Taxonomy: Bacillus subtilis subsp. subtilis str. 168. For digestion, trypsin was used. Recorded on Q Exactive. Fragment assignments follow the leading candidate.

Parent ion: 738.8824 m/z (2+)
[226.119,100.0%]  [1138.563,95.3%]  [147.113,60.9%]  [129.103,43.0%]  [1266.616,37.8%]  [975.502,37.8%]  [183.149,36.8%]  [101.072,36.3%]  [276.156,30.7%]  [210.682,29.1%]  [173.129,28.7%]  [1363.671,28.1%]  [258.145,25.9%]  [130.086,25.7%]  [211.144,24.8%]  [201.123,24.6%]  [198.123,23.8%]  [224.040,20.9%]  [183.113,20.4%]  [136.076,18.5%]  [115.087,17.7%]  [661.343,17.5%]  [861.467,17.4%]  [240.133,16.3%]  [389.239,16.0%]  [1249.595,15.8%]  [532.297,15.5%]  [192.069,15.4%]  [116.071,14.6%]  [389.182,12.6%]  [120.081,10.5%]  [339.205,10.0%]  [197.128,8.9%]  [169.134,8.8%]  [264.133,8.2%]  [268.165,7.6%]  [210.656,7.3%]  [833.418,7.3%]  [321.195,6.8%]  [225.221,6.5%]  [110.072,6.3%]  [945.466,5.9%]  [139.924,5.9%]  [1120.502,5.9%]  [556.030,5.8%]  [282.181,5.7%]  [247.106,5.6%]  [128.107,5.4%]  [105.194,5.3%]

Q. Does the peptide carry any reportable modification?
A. Yes - methylation on E9.

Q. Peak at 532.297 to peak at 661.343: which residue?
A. The spacing comes out at 129.046. That corresponds to glutamate (E), residue mass 129.043.

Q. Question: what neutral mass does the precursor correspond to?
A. M = (m/z − 1.00728) × 2 = 1475.750 Da.

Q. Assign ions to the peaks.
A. y1 at 147.113; y2 at 276.156; y3 at 389.239; y4 at 532.297; y5 at 661.343; y7 at 861.467; y8 at 975.502; y9 at 1138.563; y10 at 1266.616; y11 at 1363.671; b2 at 211.144; b3 at 339.205; b8 at 945.466; y1-H2O at 129.103; y1-NH3 at 130.086; y2-H2O at 258.145; y10-NH3 at 1249.595; b3-H2O at 321.195; a2 at 183.149; int SL-CO at 173.129; int SL-H2O at 183.113; int PQ-CO at 198.123; int SL at 201.123; int PQ at 226.119; int PQY at 389.182; imm Q at 101.072; imm Y at 136.076

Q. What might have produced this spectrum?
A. LPQYNSLEE[Methyl]LEK
Certainty: 90%